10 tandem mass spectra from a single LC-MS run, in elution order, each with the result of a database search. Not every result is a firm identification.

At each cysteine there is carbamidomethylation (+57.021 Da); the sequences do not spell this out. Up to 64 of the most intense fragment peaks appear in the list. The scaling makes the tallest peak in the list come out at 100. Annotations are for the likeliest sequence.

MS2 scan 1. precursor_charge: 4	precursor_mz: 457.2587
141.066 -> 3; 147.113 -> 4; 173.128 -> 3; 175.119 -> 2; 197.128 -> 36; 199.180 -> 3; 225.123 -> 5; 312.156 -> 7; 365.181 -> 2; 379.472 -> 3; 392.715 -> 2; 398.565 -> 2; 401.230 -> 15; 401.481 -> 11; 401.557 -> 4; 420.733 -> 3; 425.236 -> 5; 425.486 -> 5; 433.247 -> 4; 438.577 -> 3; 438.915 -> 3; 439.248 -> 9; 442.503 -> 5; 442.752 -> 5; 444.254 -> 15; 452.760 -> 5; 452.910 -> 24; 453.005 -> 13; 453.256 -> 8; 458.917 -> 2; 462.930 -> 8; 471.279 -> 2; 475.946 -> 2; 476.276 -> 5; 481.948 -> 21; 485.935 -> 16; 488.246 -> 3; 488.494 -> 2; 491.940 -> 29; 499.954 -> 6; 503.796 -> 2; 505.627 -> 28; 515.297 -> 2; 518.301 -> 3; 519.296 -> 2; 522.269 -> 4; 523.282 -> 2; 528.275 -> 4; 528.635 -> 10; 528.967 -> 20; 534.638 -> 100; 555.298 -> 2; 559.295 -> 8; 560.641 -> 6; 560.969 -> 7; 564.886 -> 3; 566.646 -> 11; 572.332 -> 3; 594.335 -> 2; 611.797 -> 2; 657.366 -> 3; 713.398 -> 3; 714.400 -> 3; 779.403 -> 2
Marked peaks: 147.113 y1 +K; 515.297 y4 +RPD; 713.398 y6 +PT; 519.296 y9²⁺ +APR; 398.565 y10³⁺ +R; 444.254 y11³⁺ +H; 481.948 y12³⁺ +L; 505.627 y13³⁺ +A; 379.472 y13⁴⁺; 534.638 y14³⁺ +S; 401.230 y14⁴⁺; 572.332 y15³⁺ +L; 225.123 b2 +(pyro)-QL; 312.156 b3 +S; 560.641 b15³⁺; 657.366 y11-NH3²⁺; 365.181 b4-H2O; 197.128 a2; 452.760 p-H2O⁴⁺; 453.005 p-NH3⁴⁺; 401.481 y14⁴⁺ isotope; 453.256 p-NH3⁴⁺ isotope
Interpretation: (pyro)-QLSALHRAPRPTRPDK 0.99
From protein: Large ribosomal subunit protein eL15 (RPL15, P61313)
Location: 32-47
Precursor neutral mass: 1825.006 Da

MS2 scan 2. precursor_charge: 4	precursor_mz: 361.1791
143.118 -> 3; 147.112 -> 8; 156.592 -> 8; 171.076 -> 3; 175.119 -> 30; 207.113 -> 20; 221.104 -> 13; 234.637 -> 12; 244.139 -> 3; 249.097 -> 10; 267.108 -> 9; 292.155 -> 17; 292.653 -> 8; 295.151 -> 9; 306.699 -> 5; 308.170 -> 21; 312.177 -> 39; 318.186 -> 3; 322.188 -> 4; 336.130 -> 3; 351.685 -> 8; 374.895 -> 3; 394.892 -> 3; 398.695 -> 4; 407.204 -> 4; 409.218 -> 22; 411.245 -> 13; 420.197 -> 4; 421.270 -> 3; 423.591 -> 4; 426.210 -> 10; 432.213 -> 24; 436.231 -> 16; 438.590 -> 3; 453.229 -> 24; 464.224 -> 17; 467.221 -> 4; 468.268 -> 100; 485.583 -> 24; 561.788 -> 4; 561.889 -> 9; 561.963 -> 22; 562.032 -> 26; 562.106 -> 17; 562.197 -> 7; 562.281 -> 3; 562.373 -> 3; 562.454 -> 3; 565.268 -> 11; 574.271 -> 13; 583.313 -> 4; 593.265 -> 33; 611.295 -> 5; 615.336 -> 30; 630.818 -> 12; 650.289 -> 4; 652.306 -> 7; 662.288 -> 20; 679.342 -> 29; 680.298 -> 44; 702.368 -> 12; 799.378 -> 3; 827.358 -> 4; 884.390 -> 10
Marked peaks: 175.119 y1 +R; 312.177 y2 +H; 156.592 y2²⁺; 411.245 y3 +V; 468.268 y4 +G; 234.637 y4²⁺; 615.336 y5 +F; 308.170 y5²⁺; 702.368 y6 +S; 351.685 y6²⁺; 432.213 y11³⁺; 611.295 b5; 827.358 b7 +ES; 295.151 y2-NH3; 407.204 y7-H2O²⁺; 207.113 a2; 464.224 int SRGY
Interpretation: FSRGYESFGVHR 0.99
From protein: 1,4-alpha-glucan-branching enzyme (GBE1, Q04446)
Location: 69-80
Precursor neutral mass: 1440.687 Da

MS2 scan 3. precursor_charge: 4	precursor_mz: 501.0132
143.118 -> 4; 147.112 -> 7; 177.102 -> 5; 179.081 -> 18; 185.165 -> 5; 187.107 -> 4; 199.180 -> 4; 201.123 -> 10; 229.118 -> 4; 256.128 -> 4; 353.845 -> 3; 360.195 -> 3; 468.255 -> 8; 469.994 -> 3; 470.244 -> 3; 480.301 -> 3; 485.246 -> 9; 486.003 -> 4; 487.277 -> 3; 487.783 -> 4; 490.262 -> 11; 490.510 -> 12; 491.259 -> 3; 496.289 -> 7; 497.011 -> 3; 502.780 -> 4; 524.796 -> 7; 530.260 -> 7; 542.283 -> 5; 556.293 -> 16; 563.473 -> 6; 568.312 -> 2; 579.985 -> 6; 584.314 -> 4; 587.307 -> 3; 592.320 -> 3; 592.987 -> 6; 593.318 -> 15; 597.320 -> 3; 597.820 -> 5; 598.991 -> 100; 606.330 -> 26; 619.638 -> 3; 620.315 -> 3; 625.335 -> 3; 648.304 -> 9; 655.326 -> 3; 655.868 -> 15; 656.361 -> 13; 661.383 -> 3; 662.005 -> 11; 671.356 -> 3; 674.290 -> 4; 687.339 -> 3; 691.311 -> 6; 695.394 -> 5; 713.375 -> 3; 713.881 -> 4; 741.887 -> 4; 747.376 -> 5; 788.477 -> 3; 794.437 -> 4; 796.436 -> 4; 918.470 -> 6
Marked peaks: 147.112 y1 +K; 468.255 y7²⁺; 524.796 y8²⁺ +I; 606.330 y9²⁺ +Y; 655.868 y10²⁺ +V; 713.375 y11²⁺ +D; 741.887 y12²⁺ +G; 579.985 y14³⁺ +RV; 598.991 y15³⁺ +G; 691.311 b6; 918.470 y7-NH3; 597.320 y9-H2O²⁺; 597.820 y9-NH3²⁺; 674.290 b6-NH3; 179.081 a1; 713.881 y11²⁺ isotope
Interpretation: (carb)-YGRVGDVYIPRDRYTK 0.99
From protein: Serine/arginine-rich splicing factor 2 (SRSF2, Q01130)
Location: 37-52
Precursor neutral mass: 2000.024 Da

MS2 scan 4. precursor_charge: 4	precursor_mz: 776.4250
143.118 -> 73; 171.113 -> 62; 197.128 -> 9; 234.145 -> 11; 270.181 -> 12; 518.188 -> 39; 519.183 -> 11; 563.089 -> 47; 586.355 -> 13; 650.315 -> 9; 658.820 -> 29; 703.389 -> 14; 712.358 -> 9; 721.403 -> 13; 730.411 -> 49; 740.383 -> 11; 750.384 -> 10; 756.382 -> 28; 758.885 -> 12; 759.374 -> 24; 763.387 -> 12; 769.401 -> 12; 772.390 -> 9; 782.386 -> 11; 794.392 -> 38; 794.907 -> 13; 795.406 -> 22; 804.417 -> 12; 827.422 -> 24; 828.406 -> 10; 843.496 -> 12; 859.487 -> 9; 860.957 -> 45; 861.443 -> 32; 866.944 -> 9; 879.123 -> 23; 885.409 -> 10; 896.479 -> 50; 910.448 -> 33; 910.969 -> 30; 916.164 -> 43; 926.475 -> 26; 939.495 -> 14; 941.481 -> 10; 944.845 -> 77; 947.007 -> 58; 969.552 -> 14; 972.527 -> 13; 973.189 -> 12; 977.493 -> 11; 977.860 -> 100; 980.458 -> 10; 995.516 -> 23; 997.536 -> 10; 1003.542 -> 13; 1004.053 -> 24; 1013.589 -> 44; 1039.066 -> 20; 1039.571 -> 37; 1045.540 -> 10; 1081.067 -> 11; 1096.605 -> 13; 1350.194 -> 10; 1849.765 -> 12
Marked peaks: 234.145 y2 +SK; 586.355 y6; 730.411 y8 +GS; 843.496 y9 +L; 1013.589 y11 +AV; 804.417 y16²⁺; 860.957 y17²⁺ +L; 896.479 y18²⁺ +A; 947.007 y19²⁺ +T; 1003.542 y20²⁺ +L; 1039.066 y21²⁺ +A; 944.845 y29³⁺; 977.860 y30³⁺ +V; 171.113 b2 +AV; 270.181 b3 +V; 926.475 b10; 1096.605 b12 +VA; 995.516 b20²⁺; 795.406 y16-H2O²⁺; 143.118 a2; 1039.571 y21²⁺ isotope
Interpretation: AVVSGNARNGVALTALDQDHVAVLGSPLAASK at M+1 0.90
From protein: Nucleolar protein 11 (NOL11, Q9H8H0)
Location: 253-284
Precursor neutral mass: 3101.671 Da (M+1 peak)

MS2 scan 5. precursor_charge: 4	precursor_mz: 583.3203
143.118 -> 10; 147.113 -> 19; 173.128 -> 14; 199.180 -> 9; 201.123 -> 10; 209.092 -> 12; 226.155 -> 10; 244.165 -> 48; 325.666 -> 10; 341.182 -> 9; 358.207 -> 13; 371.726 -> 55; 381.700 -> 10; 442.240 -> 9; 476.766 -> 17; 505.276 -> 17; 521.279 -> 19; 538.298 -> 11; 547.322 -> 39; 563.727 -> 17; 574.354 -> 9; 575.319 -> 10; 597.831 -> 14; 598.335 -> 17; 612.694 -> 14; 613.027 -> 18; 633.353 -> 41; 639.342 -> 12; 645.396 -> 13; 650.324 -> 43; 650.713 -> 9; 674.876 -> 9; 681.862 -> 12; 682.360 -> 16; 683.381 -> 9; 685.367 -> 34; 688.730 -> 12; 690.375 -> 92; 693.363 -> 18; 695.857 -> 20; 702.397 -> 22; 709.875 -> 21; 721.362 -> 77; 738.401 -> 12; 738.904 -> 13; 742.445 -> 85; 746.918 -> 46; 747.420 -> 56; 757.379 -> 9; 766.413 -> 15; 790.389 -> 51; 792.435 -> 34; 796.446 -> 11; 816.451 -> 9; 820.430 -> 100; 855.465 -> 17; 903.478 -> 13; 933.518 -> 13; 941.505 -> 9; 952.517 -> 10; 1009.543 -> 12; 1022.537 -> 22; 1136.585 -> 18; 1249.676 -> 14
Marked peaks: 147.113 y1 +K; 244.165 y2 +P; 358.207 y3 +N; 597.831 y9²⁺; 633.353 y10²⁺ +A; 690.375 y11²⁺ +N; 746.918 y12²⁺ +L; 796.446 y13²⁺ +V; 1136.585 b11; 226.155 y2-H2O; 341.182 y3-NH3; 681.862 y11-NH3²⁺; 738.401 y12-NH3²⁺; 209.092 b2-H2O; 521.279 b5-H2O; 650.324 b6-H2O; 325.666 b6-H2O²⁺; 721.362 b7-H2O; 820.430 b8-H2O; 933.518 b9-H2O; 442.240 int GVRE; 598.335 y9²⁺ isotope; 682.360 y11-NH3²⁺ isotope; 738.904 y12-NH3²⁺ isotope; 747.420 y12²⁺ isotope
Interpretation: EPGVREAVLNAYRQLYLNPK 0.90
From protein: Condensin complex subunit 1 (NCAPD2, Q15021)
Location: 686-705
Precursor neutral mass: 2329.252 Da

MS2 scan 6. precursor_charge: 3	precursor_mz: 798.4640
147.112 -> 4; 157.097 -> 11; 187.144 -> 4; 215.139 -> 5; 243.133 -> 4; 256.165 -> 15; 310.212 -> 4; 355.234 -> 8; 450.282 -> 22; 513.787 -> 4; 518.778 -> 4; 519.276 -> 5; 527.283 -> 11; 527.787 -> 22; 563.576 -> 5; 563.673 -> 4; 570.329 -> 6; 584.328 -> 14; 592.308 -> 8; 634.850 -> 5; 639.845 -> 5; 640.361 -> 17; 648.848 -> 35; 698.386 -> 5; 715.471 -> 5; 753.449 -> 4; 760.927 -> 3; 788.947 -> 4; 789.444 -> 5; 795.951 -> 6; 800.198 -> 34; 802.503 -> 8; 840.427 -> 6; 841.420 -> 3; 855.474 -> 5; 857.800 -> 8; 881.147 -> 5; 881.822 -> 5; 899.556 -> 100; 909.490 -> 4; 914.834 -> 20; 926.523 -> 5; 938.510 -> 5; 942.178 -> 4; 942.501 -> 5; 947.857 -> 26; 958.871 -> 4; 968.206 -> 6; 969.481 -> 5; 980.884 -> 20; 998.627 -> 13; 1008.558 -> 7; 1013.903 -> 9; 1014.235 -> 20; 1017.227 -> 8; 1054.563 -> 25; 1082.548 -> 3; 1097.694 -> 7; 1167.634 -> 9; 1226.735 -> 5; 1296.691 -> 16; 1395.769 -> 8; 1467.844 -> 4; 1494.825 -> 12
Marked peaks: 147.112 y1 +K; 187.144 y3²⁺ +II; 715.471 y7; 802.503 y8 +S; 899.556 y9 +P; 450.282 y9²⁺; 998.627 y10 +V; 1097.694 y11 +V; 1226.735 y12 +E; 215.139 b2 +LT; 855.474 b7; 1054.563 b9 +AQ; 527.787 b9²⁺; 584.328 b10²⁺ +I; 1296.691 b11 +E; 648.848 b11²⁺; 1395.769 b12 +V; 698.386 b12²⁺; 1494.825 b13 +V; 310.212 b3-H2O; 518.778 b9-H2O²⁺; 519.276 b9-NH3²⁺; 639.845 b11-H2O²⁺; 243.133 int IE; 527.283 int PSASAL
Interpretation: LTIQN(deam)RQAQIEVVPSASALIIK 0.40; or LTIQNRQ(deam)AQIEVVPSASALIIK 0.35; or LTIQ(deam)NRQAQIEVVPSASALIIK 0.20
From protein: Large ribosomal subunit protein uL11 (RPL12, P30050)
Location: 62-83
Precursor neutral mass: 2392.370 Da

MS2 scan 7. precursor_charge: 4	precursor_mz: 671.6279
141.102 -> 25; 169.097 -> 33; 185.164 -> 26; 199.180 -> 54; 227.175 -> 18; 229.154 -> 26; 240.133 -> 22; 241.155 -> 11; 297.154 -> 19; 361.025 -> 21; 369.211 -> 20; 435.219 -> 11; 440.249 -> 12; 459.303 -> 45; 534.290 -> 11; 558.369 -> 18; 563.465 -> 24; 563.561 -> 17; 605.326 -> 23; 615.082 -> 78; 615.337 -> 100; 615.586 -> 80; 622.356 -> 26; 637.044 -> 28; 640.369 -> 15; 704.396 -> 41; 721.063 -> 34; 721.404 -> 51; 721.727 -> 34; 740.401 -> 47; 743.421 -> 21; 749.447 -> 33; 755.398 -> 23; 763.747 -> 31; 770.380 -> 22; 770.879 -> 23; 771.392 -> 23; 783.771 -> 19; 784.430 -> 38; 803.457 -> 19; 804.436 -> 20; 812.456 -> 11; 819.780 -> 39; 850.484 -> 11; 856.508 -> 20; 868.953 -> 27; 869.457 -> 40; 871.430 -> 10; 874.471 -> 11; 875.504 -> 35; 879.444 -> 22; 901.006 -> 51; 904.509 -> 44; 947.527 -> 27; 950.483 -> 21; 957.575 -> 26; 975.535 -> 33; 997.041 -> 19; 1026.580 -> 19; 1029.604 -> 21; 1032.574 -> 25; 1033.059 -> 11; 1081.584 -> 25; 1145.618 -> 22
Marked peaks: 459.303 y4; 558.369 y5 +V; 850.484 y7 +EY; 875.504 y15²⁺; 997.041 y18²⁺ +GGE; 1032.574 y19²⁺ +A; 721.063 y20³⁺ +P; 763.747 y22³⁺ +AG; 819.780 y24³⁺ +PA; 615.082 y24⁴⁺; 227.175 b2 +LL; 199.180 a2; 240.133 int PAA; 297.154 int PAAG; 615.337 y24⁴⁺ isotope; 615.586 y24⁴⁺ 2nd isotope; 721.404 y20³⁺ isotope
Interpretation: LLPAAGPAGGEPYRLLTGVEYVVGRK 0.90
From protein: Nibrin (NBN, O60934)
Location: 4-29
Precursor neutral mass: 2682.482 Da

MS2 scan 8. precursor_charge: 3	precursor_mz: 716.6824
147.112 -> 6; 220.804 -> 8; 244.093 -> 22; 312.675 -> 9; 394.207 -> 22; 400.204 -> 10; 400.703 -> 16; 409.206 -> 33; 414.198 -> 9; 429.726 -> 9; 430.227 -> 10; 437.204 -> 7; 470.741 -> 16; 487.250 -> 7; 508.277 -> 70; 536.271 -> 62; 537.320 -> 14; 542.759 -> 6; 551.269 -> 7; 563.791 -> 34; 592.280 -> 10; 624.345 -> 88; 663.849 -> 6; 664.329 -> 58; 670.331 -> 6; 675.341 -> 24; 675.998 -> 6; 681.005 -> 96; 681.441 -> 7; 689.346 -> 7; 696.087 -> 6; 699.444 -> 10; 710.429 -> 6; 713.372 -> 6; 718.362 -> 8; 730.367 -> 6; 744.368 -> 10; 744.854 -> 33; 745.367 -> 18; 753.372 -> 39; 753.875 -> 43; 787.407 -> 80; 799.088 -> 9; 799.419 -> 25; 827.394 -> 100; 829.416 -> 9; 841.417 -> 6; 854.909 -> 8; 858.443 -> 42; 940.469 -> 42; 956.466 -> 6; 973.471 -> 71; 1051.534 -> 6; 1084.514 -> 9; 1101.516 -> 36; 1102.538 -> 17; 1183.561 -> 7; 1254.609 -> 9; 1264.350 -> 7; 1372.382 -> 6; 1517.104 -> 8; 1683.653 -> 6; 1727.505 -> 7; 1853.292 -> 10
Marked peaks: 147.112 y1 +K; 624.345 y5; 312.675 y5²⁺; 787.407 y6 +Y; 394.207 y6²⁺; 858.443 y7 +A; 429.726 y7²⁺; 973.471 y8 +D; 551.269 y9²⁺ +Q; 689.346 y11²⁺ +YL; 753.372 y12²⁺ +Q; 841.417 y7-NH3; 1084.514 y9-NH3; 542.759 y9-NH3²⁺; 744.368 y12-H2O²⁺; 744.854 y12-NH3²⁺; 430.227 y7²⁺ isotope; 753.875 y12²⁺ isotope
Interpretation: (ac)-QEMLVQYLQDAYSFSRK 0.90
From protein: Condensin complex subunit 1 (NCAPD2, Q15021)
Location: 617-633
Precursor neutral mass: 2147.025 Da

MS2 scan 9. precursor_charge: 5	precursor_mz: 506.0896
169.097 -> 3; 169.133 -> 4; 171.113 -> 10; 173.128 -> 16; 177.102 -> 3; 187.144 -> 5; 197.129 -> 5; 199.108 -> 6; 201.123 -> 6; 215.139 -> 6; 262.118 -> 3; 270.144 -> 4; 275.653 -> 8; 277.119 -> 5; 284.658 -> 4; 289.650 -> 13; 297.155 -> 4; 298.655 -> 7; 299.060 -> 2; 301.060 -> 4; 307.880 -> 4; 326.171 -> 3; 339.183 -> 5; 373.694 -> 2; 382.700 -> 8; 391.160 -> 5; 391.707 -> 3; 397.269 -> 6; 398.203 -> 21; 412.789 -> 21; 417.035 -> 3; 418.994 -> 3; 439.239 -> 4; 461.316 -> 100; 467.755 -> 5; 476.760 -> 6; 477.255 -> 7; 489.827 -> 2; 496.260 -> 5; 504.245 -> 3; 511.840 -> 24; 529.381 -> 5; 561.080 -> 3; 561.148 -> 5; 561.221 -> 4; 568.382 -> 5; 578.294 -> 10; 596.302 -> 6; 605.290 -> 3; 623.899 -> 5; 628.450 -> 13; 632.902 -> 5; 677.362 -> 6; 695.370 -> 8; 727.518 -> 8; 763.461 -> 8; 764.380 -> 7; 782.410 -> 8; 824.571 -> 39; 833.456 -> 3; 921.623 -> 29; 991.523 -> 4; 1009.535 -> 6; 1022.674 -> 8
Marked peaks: 529.381 y4; 628.450 y5 +V; 727.518 y6 +V; 824.571 y7 +P; 412.789 y7²⁺; 921.623 y8 +P; 461.316 y8²⁺; 307.880 y8³⁺; 1022.674 y9 +T; 511.840 y9²⁺; 568.382 y10²⁺ +I; 632.902 y11²⁺ +E; 763.461 y14²⁺ +GGF; 623.899 y11-H2O²⁺; 169.133 int PV-CO; 171.113 int LG; 173.128 int TV-CO; 187.144 int IT-CO; 197.129 int PV; 199.108 int PT; 201.123 int TV; 215.139 int IT; 262.118 int GGF; 277.119 int FE; 391.160 int GGFE
Interpretation: (ac)-M(ox)SVQPTVSLGGFEITPPVVLRLK 0.90
From protein: Nucleophosmin (NPM1, P06748)
Location: 81-103
Precursor neutral mass: 2525.412 Da

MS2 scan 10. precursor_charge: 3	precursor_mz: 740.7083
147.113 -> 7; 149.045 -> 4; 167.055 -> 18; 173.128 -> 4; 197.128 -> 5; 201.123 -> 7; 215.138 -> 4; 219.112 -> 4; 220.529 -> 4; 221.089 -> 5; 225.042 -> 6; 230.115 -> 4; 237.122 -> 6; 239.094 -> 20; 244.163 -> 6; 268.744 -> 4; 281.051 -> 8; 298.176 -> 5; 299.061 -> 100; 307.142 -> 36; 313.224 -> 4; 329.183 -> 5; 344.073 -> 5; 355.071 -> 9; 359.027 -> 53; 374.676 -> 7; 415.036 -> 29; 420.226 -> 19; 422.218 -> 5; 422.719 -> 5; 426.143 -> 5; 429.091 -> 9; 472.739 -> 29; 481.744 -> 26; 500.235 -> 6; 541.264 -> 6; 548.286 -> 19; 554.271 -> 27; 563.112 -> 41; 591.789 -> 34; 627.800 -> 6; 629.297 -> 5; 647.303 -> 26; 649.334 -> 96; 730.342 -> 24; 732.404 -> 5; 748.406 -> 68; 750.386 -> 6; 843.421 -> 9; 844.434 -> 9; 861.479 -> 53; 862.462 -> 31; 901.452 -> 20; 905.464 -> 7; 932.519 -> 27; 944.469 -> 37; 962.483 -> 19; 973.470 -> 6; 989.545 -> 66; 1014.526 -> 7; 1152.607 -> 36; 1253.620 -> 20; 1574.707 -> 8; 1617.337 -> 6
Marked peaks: 147.113 y1 +K; 307.142 y2 +C; 420.226 y3 +L; 548.286 y4 +Q; 649.334 y5 +T; 748.406 y6 +V; 861.479 y7 +L; 932.519 y8 +A; 989.545 y9 +G; 1152.607 y10 +Y; 329.183 int VTQ
Interpretation: (ac)-M(ox)SSELFTLTYGALVTQLCK 0.90
From protein: Trafficking protein particle complex subunit 3 (TRAPPC3, O43617)
Location: 14-32
Precursor neutral mass: 2219.103 Da

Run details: The material is from Homo sapiens. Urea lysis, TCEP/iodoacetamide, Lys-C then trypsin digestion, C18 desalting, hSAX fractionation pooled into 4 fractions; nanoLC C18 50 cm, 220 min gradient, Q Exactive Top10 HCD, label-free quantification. Digestion of the proteins employed trypsin. Fragmentation by HCD.